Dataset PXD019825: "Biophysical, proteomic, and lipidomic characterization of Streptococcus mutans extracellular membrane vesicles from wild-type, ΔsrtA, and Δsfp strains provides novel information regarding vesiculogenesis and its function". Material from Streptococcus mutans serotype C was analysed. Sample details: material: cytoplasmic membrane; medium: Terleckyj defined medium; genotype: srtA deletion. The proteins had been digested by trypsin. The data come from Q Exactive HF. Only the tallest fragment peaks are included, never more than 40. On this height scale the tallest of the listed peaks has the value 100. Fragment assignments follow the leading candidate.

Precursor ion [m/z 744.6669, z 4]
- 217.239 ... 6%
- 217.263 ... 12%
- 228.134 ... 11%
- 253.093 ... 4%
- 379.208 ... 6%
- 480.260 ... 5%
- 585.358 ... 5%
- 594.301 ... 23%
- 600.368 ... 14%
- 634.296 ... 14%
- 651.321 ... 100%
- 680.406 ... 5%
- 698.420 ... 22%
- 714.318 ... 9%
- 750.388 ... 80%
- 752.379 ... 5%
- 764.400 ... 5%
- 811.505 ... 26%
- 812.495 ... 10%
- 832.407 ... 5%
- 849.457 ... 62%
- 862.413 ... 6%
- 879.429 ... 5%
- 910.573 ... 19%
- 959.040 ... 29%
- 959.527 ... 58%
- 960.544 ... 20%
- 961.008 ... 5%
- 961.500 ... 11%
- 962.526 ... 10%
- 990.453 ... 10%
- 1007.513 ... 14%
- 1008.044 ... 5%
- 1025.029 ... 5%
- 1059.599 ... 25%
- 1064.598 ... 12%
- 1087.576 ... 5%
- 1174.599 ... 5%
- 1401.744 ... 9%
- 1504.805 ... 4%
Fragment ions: 228.13: internal VQ, 379.21: y3, 480.26: y4, 594.30: y5, 634.30: y6-NH3, 651.32: y6, 680.41: b8-H2O, 698.42: b8, 750.39: y7, 811.51: b9, 849.46: y8, 910.57: b10, 959.04: b19^2, 961.01: y18-NH3^2, 962.53: y9, 1025.03: y19-NH3^2, 1059.60: y10, 1401.74: y13
Suggested sequence: GKGAVATLLVQQGTLHVQDPIVVGNTFGR
Confidence in the match: probable
Modifications: none
Calculated monoisotopic mass: 2974.6352 Da
Bond coverage: 12 of 28
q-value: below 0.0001
From protein: Translation initiation factor IF-2 (infB, Q8DVP9)
Position in protein: 606-634
Stretches of unproven order: G1-L8, Q11-H16, V17-D19, F27-R29